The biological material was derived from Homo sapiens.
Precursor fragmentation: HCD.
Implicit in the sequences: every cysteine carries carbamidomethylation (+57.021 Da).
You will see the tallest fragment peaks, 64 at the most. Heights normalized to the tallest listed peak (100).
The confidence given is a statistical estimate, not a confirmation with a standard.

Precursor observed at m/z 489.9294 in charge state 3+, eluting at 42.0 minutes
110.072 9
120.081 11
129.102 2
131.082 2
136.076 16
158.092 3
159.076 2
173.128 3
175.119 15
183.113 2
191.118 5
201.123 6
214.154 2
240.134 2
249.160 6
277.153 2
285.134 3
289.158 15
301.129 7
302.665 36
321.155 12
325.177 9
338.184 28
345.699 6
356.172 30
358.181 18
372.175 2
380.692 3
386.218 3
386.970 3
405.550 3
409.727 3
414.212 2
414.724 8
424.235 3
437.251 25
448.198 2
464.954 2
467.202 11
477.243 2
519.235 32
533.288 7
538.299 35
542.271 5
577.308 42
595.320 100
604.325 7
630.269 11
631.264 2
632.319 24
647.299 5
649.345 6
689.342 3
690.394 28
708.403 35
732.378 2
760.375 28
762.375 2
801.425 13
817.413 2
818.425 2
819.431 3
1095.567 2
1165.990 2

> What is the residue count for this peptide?
The peptide is 12 residues long.

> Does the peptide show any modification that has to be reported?
Nope.

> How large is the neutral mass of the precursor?
The value is 1466.766 Da, the product of (m/z − 1.00728) and 3.

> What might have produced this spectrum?
AFHYIQLGTVYR - 0.99

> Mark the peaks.
y1 = 175.12; y2 = 338.18; y3 = 437.25; y4 = 538.30; y5 = 595.32; y6 = 708.40; b3 = 356.17; b4 = 519.24; b5 = 632.32; b6 = 760.38; b6^2 = 380.69; y1-NH3 = 158.09; y2-NH3 = 321.16; y5-H2O = 577.31; y5-H2O^2 = 289.16; y6-H2O = 690.39; y6-H2O^2 = 345.70; y7-NH3 = 819.43; y7-H2O^2 = 409.73; b6-NH3^2 = 372.18; a2 = 191.12; a5 = 604.33; a6 = 732.38; GT-CO internal = 131.08; GT internal = 159.08; TV-CO internal = 173.13; TV-H2O internal = 183.11; TV internal = 201.12; YI-CO internal = 249.16; YI internal = 277.15; FH internal = 285.13; HY internal = 301.13; HYI internal = 414.21; FHY internal = 448.20; HYIQ internal = 542.27; immonium H = 110.07; immonium F = 120.08; immonium Y = 136.08